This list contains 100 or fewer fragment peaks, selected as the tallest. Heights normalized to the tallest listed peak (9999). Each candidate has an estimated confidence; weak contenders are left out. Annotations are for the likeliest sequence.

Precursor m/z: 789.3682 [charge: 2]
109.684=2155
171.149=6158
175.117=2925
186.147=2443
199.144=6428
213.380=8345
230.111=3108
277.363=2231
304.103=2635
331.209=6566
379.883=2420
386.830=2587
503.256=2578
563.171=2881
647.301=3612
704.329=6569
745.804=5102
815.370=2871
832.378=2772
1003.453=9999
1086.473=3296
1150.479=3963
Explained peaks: 175.117 = y1 +R, 331.209 = y3 +GV, 503.256 = y5 +GD, 647.301 = y7 +GS, 704.329 = y8 +G, 832.378 = y9 +Q, 1003.453 = y11 +GN, 1150.479 = y12 +M(ox), 199.144 = b2 +VV, 815.370 = y9-NH3, 171.149 = a2, 230.111 = int. TQ
Putative peptide: VVTQM(ox)GNQGGSGDGVR, almost certain
PTMs: oxidation on M5
Share of listed intensity explained: 63%
Bonds covered: 9 of 15
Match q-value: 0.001
Stretches of unproven order: T3-Q4, G6-N7, G10-S11, G12-D13, G14-V15

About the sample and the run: The sample originates from Maribacter sp. MAR_2009_72. Recorded for this sample: strain: MAR_2009_72 (DSM 29384); material: cells; medium: HaHa_100V with 0.3 g/L casamino acids; treatment: galactose; dose: 2 g/L; time: harvest at OD600 0.25. The protease here was trypsin. The fragmentation method was HCD, and the measurements were made on Q Exactive HF.